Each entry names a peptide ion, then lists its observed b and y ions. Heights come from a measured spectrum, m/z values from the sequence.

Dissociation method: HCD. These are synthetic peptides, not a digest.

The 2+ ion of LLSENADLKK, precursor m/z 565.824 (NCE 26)
147.1128 5 y1
227.1754 28 b2
275.2078 4 y2
314.2074 4 b3
388.2918 5 y3
409.2243 1 y7(2+)
443.2500 1 b4
452.7404 26 y8(2+)
503.3188 3 y4
509.2824 22 y9(2+)
574.3559 4 y5
628.3301 1 b6
688.3988 9 y6
743.3570 3 b7
817.4414 8 y7
856.4411 1 b8
904.4734 100 y8
984.5360 1 b9
1017.5575 8 y9

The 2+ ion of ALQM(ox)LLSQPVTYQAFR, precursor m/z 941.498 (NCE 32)
175.1190 6 y1
185.1284 6 b2
313.1870 19 b3
322.1874 4 y2
393.2245 6 y3
460.2224 22 b4
491.2613 1 y8(2+)
521.2831 7 y4
555.2905 3 y9(2+)
573.3065 17 b5
684.3464 8 y5
686.3906 7 b6
773.4226 2 b7
785.3940 13 y6
785.4083 13 y13(2+)
884.4625 3 y7
901.4811 2 b8
981.5153 100 y8
1109.5739 24 y9
1196.6058 72 y10
1309.6899 38 y11
1422.7739 14 y12
1569.8093 4 y13

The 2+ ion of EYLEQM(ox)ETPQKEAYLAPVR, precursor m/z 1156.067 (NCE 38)
175.1190 17 y1
293.1132 38 b2
371.2401 31 y3
406.1973 10 b3
442.2773 22 y4
535.2399 5 b4
555.3613 14 y5
636.3589 5 y11(2+)
718.4246 14 y6
789.4617 35 y7
918.5043 27 y8
1046.5994 14 y9
1174.6578 7 y10
1271.7107 100 y11
1372.7583 19 y12
1501.8009 15 y13

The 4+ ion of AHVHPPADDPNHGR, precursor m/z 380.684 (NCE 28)
185.1033 26 y3(2+)
209.1033 40 b2
223.1190 15 b4(2+)
232.1404 25 y2
290.6512 100 y5(2+)
308.1717 39 b3
326.8178 17 y9(3+)
355.6903 12 b7(2+)
359.1687 81 y10(3+)
369.1993 42 y3
445.2306 50 b4
470.7172 48 b9(2+)
483.2422 34 y4
489.7230 41 y9(2+)
538.2494 35 y10(2+)
580.2950 19 y5
810.3489 13 y7
881.3860 12 y8

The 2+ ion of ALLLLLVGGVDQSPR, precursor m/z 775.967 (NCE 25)
175.1190 4 y1
185.1284 3 b2
272.1717 8 y2
298.2125 18 b3
359.2037 8 y3
411.2966 24 b4
487.2623 6 y4
514.2802 1 y10(2+)
524.3807 32 b5
570.8222 1 y11(2+)
602.2892 12 y5
627.3643 4 y12(2+)
637.4647 31 b6
683.9062 1 y13(2+)
701.3577 7 y6
736.5331 26 b7
758.3792 39 y7
793.5546 10 b8
815.4006 100 y8
850.5760 5 b9
914.4690 48 y9
949.6445 4 b10
1027.5531 36 y10
1140.6372 19 y11
1253.7212 4 y12
1279.7620 3 b13

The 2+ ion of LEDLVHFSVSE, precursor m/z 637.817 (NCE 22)
148.0604 28 y1
235.0925 100 y2
243.1339 36 b2
334.1609 6 y3
358.1609 11 b3
421.1929 3 y4
427.7240 1 b7(2+)
471.2400 10 b8(2+)
471.2449 10 b4
520.7742 5 b9(2+)
564.2902 15 b10(2+)
568.2613 5 y5
570.3134 5 b5
581.2748 1 y10(2+)
705.3203 12 y6
707.3723 7 b6
804.3887 9 y7
854.4407 6 b7
917.4727 5 y8
941.4727 13 b8
1032.4996 37 y9
1040.5411 41 b9
1127.5731 16 b10
1161.5422 6 y10

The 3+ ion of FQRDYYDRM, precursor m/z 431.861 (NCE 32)
150.0583 31 y1
306.1594 40 y2
421.1864 43 y3
432.2354 21 b3
509.7242 29 y7(2+)
547.2623 33 b4
573.7535 100 y8(2+)
584.2497 52 y4
710.3256 7 b5
747.3130 17 y5
862.3400 8 y6